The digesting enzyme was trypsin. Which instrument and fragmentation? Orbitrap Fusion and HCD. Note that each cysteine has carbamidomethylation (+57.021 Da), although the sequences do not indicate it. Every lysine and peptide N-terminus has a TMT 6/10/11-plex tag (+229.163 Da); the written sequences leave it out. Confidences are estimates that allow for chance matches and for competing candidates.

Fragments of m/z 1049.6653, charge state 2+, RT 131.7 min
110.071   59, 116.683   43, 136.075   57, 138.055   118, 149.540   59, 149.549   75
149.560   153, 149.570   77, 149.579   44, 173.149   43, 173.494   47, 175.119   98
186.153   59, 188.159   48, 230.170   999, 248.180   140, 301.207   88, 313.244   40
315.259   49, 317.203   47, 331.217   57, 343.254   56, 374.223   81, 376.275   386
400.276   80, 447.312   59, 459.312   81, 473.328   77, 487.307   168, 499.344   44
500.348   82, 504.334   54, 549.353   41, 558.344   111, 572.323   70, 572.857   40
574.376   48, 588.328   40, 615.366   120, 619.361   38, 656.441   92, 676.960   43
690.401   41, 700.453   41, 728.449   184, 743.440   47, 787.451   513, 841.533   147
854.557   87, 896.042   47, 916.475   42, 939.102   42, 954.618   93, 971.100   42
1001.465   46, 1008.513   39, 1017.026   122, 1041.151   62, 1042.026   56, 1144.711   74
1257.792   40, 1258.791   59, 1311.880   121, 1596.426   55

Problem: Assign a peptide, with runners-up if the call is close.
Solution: SGIAGLLLKPANEK - secure, 99%

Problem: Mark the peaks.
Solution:
- intact tag, 230.170
- b1, 317.203
- b2, 374.223
- y1, 376.275
- a3, 459.312
- b3, 487.307
- b4, 558.344
- b5, 615.366
- y3, 619.361
- b9(2+), 656.441
- y4, 690.401
- a6, 700.453
- b6, 728.449
- y5, 787.451
- b7, 841.533
- b8, 954.618
- prec-NH3(2+), 1041.151
- y6, 1144.711
- y7, 1257.792
- y7 isotope, 1258.791
- b9, 1311.880

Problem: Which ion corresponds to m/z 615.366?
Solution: Peak m/z 615.366 -> b5: the first 5 residues (SGIAG), charge 1+.

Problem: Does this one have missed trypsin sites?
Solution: It has none.